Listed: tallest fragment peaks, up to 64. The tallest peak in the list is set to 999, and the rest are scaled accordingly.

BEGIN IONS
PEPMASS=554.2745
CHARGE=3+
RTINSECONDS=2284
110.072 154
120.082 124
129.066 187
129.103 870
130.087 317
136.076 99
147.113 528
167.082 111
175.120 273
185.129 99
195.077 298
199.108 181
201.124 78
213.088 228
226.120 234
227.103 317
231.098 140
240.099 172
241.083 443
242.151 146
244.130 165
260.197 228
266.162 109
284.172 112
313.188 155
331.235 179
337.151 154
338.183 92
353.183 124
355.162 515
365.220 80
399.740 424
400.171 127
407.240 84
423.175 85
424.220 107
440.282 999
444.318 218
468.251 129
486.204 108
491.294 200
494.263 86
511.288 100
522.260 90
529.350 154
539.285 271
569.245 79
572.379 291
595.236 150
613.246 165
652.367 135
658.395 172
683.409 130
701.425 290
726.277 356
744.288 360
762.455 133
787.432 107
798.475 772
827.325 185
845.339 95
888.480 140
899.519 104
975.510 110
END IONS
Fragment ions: y1+ +K (147.11), y2+ +I (260.20), y3+ +A (331.24), y4+ +L (444.32), y5+ +Q (572.38), y6+ +E (701.43), y7+ +P (798.48), y7++ (399.74), y8+ +T (899.52), y12+++ (468.25), y1-H2O+ (129.10), y1-NH3+ (130.09), y6-H2O+ (683.41), b2-H2O+ (241.08), b5-H2O+ (613.25), b6-H2O+ (744.29), b7-H2O+ (845.34), b7-H2O++ (423.18), a2+ (231.10), internal QLA (313.19), internal PEQ-H2O (337.15), internal PEQ (355.16), internal PEQLA (539.29), internal PEQLAI (652.37)
Shortlist:
1. EEEDKMTPEQLAIK: 99%
Elemental formula: C70H117N17O27S
Theoretical neutral mass: 1659.8026 Da
Precursor mass error: -0.5 ppm
Organism: Homo sapiens
Stretches of unproven order: E3-M6

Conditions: The sample was taken from Homo sapiens. Peptide fragmentation: HCD.